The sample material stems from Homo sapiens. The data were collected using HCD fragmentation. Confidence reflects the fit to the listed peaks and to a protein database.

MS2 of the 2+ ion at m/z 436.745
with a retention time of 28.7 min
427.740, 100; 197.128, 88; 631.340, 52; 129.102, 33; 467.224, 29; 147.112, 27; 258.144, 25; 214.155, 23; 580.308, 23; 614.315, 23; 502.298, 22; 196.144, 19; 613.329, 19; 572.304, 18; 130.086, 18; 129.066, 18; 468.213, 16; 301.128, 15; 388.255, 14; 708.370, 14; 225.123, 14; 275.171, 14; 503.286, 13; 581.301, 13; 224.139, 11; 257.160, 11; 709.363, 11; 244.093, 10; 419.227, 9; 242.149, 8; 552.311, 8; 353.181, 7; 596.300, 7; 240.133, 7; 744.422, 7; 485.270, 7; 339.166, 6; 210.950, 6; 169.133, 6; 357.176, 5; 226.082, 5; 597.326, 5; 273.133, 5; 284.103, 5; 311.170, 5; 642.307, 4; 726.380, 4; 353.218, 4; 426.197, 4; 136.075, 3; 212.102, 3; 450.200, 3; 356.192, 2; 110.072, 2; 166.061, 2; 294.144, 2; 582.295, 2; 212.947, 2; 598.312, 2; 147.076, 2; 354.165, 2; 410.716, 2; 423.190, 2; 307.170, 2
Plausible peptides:
* QIQ(deam)NLQK, 0.80
* QLQ(deam)NLQK, 0.15
Fragment ions (first sequence):
* 147.112 = y1
* 275.171 = y2
* 388.255 = y3
* 502.298 = y4
* 631.340 = y5
* 744.422 = y6
* 242.149 = b2
* 598.312 = b5
* 726.380 = b6
* 129.102 = y1-18
* 130.086 = y1-17
* 257.160 = y2-18
* 258.144 = y2-17
* 485.270 = y4-17
* 614.315 = y5-17
* 224.139 = b2-18
* 225.123 = b2-17
* 353.181 = b3-18
* 354.165 = b3-17
* 467.224 = b4-18
* 580.308 = b5-18
* 708.370 = b6-18
* 214.155 = a2
* 427.740 = prec-18^2
* 244.093 = int(Q(deam)N)
* 356.192 = int(NLQ)
* 357.176 = int(IQ(deam)N)